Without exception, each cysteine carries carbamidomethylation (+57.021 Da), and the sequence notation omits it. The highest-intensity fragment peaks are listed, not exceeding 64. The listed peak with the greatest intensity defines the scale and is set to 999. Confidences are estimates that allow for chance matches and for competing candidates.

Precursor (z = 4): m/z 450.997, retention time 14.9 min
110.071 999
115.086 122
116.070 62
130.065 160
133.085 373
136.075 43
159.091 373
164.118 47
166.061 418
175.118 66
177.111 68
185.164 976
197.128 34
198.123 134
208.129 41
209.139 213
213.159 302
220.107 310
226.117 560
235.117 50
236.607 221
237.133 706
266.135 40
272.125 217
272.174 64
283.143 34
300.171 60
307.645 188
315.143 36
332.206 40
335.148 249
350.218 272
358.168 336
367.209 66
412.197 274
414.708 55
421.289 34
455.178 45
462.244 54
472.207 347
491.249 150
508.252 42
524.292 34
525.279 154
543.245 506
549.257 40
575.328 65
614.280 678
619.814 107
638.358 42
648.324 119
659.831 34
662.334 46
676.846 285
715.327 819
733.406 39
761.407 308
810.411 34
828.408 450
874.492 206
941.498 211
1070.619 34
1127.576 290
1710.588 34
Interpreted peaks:
y1: 175.118
y2: 335.148
y3: 472.207
y3++: 236.607
y4: 543.245
y4++: 272.125
y5: 614.280
y5++: 307.645
y6: 715.327
y6++: 358.168
y7: 828.408
y7++: 414.708
y8: 941.498
y9: 1127.576
y11++: 676.846
b2: 213.159
y3-NH3: 455.178
y8-H2O++: 462.244
a2: 185.164
int. PQ-CO: 198.123
int. VH-CO: 209.139
int. PQ: 226.117
int. HP: 235.117
int. VH: 237.133
int. WL-CO: 272.174
int. WL: 300.171
int. QW: 315.143
int. LVH: 350.218
int. PQW: 412.197
int. PQWL: 525.279
int. HPQW: 549.257
Imm-H: 110.071
Imm-W: 159.091
Putative peptide: VLVHPQWLLTAAHCR
How sure: firm
Close rivals: -
Modifications: only the fixed ones | Elemental formula: C82H129N25O19S | Monoisotopic mass: 1799.9617 Da | Intensity explained: 76% | Bonds covered: 11 of 14 | Organism: Homo sapiens | Stretches of unproven order: V1-L2, V3-H4, P5-Q6

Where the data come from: Biological source: Homo sapiens. The peptide ions were fragmented by HCD.